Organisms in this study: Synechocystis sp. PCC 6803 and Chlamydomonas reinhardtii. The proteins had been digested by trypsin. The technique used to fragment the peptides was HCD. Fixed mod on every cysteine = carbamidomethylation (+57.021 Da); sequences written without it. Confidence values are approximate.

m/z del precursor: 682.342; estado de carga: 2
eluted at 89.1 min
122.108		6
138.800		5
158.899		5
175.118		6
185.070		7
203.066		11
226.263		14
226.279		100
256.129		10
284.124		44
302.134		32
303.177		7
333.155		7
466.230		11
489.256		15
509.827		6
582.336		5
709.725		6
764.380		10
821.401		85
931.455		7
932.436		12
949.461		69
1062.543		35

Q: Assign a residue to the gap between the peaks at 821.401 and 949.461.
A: Observed difference: 128.060. Matching residue: glutamine (Q). Residue mass: 128.059.

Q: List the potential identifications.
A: DSVIQGFQWGAR
Confidence: firm

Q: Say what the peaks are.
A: 175.118 [y1], 203.066 [b2], 284.124 [b3-H2O], 302.134 [b3], 303.177 [y3], 333.155 [internal-QGF], 489.256 [y4], 764.380 [y6], 821.401 [y7], 932.436 [y8-NH3], 949.461 [y8], 1062.543 [y9]

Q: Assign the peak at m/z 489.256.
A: At m/z 489.256: y4, corresponding to the last 4 residues (WGAR), charge 1+.

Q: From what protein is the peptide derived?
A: Elongation factor Tu, chloroplastic (CHLRE_17g737250v5, A8JCA8, Chlamydomonas reinhardtii), residues 781 to 792.

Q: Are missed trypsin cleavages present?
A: Zero.

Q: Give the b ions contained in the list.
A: b2 and b3.